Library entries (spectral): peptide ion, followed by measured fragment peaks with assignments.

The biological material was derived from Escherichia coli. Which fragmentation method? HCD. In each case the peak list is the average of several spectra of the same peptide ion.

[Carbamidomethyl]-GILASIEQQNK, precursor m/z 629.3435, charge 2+
```text
87.057;3 <a1>
101.072;3 <immonium Q>
110.072;3
120.082;5
129.104;11 <y1-H2O>
136.077;5
147.114;3 <y1>
155.119;10
157.134;3 <internal-LA-CO>
159.077;2 <internal-AS>
173.130;3 <internal-SI-CO>
175.120;4
185.130;3 <internal-LA>
199.182;4
200.141;100 <a2>
201.125;2 <internal-SI>
228.136;45 <b2>
254.152;3
257.128;2 <internal-QQ>
258.111;2 <internal-EQ>
261.157;5 <y2>
341.222;14 <b3>
359.206;3
372.194;3 <y3-NH3>
389.218;3 <y3>
500.251;4 <y4-NH3>
517.275;5 <y4>
646.320;9 <y5>
759.404;4 <y6>
846.438;14 <y7>
917.476;16 <y8>
1030.562;18 <y9>
```
Confidence: very high